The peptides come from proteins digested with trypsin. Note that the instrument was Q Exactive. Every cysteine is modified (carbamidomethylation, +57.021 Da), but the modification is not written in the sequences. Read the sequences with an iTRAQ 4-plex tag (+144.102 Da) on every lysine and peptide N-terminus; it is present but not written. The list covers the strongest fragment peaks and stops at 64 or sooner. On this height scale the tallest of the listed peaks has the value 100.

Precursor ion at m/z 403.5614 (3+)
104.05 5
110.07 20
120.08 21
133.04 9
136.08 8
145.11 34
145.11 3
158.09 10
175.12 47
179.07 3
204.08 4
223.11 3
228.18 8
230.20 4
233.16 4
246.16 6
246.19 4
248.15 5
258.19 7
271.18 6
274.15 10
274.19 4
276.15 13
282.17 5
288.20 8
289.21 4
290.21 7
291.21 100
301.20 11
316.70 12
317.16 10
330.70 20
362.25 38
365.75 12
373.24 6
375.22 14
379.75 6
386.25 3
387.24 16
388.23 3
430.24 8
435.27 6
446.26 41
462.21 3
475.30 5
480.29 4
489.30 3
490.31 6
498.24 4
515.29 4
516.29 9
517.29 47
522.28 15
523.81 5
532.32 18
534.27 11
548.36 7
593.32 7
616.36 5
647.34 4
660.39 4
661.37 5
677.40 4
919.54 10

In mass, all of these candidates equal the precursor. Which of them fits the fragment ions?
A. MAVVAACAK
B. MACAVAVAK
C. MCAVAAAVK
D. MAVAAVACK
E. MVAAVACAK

E
Count of matched b and y ions: 7 for A, 3 for B, 2 for C, 5 for D and 9 for E.

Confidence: 99%
Annotated peaks: immonium M 104.05 | immonium C(cam) 133.04 | whole tag 145.11 | a1 248.15 | y1-NH3 274.19 | b1 276.15 | y1 291.21 | y2 362.25 | b2 375.22 | b3 446.26 | a4 489.30 | b4 517.29 | y3 522.28 | y4 593.32 | b5 616.36